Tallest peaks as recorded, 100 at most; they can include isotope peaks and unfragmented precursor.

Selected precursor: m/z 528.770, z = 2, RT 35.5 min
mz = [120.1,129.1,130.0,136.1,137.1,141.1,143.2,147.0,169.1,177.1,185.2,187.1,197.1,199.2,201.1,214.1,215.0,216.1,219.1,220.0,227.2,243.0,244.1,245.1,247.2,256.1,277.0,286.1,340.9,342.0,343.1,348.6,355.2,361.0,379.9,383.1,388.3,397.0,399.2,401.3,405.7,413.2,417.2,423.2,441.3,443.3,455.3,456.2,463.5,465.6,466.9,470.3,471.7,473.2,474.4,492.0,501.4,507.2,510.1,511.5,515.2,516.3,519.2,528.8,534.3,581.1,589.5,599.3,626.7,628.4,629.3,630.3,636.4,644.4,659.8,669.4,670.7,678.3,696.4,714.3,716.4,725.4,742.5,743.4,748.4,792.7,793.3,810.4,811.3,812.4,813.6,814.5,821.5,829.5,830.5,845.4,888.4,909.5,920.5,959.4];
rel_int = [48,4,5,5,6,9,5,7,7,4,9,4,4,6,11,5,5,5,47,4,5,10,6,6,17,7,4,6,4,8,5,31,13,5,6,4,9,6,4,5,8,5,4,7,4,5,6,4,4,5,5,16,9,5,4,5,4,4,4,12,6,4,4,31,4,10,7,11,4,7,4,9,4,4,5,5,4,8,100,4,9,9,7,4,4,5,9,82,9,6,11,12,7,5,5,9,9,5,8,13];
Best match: FVNPEDVAR(+10)
Confidence: firm
Modifications: a heavy SILAC label on R9
Formula: C40[13C]6H71N9[15N]4O15
Monoisotopic mass: 1055.5275 Da
Intensity explained: 39%
Organism: Homo sapiens
Measured neutral mass: 1055.525 Da
Stretches of unproven order: V7-A8
Labelled peaks: 185.2 is y1, 355.2 is y3, 470.3 is y4, 599.3 is y5, 696.4 is y6, 348.6 is y6++, 810.4 is y7, 909.5 is y8, 247.2 is b2, 678.3 is y6-H2O, 793.3 is y7-NH3, 441.3 is b4-NH3, 219.1 is a2, 811.3 is y7 isotope

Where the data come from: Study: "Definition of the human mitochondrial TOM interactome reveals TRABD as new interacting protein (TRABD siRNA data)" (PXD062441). The material is from Homo sapiens. Proteins were subjected to digestion with trypsin. Setup: Orbitrap Ascend, HCD. Fragment tolerance: 0.5 m/z.